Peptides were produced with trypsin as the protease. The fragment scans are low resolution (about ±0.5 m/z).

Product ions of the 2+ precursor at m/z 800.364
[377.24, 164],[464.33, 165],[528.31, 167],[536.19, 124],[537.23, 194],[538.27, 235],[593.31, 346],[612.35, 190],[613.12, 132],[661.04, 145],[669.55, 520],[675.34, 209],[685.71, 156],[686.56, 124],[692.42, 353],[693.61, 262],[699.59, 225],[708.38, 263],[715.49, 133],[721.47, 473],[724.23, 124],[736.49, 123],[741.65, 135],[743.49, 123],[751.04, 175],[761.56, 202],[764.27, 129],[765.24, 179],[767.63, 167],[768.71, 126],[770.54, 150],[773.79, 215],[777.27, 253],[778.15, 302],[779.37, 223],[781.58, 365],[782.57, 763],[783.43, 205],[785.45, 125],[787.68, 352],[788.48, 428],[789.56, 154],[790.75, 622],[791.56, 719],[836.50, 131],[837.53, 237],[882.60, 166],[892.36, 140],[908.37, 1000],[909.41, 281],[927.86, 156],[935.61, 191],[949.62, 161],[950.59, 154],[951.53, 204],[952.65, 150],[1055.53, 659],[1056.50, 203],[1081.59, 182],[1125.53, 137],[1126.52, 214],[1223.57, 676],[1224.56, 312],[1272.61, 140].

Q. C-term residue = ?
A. Lysine, symbol K.

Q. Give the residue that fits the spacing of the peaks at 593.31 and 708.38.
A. The match is aspartate (D): gap 115.07, residue mass 115.03.

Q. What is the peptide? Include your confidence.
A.
1. FDNPAFLSDESTEK (99%)

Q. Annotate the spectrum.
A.
908.37: y8
791.56: p-18^2+
1223.57: y11
1055.53: y9
669.55: y12^2+
692.42: b6
593.31: y5
1224.56: y11 isotope
909.41: y8 isotope
708.38: y6
1126.52: y10
675.34: b6-17
1056.50: y9 isotope
612.35: y11^2+
528.31: b5-17 or y9^2+
464.33: y4
377.24: y3 or b3
892.36: b8

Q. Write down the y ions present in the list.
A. y4, y5, y6, y8, y9, y10, y11 and y12.

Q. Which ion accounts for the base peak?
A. Ion: y8. m/z: 908.37. Corresponds to the last 8 residues (LSDESTEK), charge 1+.

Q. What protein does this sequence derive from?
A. Uncharacterized protein (A0A8W8MHB8), residues 95 to 108.